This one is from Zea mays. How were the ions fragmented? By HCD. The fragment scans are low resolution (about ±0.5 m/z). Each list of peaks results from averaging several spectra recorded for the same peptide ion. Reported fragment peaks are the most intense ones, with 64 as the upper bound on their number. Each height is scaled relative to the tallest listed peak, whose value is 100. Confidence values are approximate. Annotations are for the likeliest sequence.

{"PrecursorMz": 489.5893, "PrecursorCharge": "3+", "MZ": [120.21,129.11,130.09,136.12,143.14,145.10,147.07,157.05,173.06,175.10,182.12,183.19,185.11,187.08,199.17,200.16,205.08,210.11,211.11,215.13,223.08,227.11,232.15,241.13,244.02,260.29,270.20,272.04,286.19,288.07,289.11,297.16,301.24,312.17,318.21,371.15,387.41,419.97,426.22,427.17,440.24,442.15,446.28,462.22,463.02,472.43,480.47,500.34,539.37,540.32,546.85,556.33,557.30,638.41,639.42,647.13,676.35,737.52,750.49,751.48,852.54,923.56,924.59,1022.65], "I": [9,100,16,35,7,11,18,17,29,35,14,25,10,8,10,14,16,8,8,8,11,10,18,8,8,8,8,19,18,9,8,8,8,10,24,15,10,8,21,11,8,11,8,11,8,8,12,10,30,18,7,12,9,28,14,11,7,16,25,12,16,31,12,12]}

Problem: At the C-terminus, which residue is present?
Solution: Arginine [R].

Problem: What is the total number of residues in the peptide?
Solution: Length: 13 residues.

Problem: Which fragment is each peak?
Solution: a2 129.11; b3++ 143.14; b2 or y1-H2O 157.05; y1 175.10; y4++ 270.20; y2 312.17; y3 426.22; y8++ 462.22; y4 539.37; y5 638.41; y5 M+1 639.42; b12++ or y11-H2O++ 647.13; y6 737.52; y7 852.54; y8 923.56; y8 M+1 924.59; y9 1022.65

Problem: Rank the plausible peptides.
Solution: GVQC(+57.02)VADVVINHR (prob. 99%)

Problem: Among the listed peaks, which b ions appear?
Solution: b3.

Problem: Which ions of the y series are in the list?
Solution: y1, y2, y3, y4, y5, y6, y7, y8 and y9.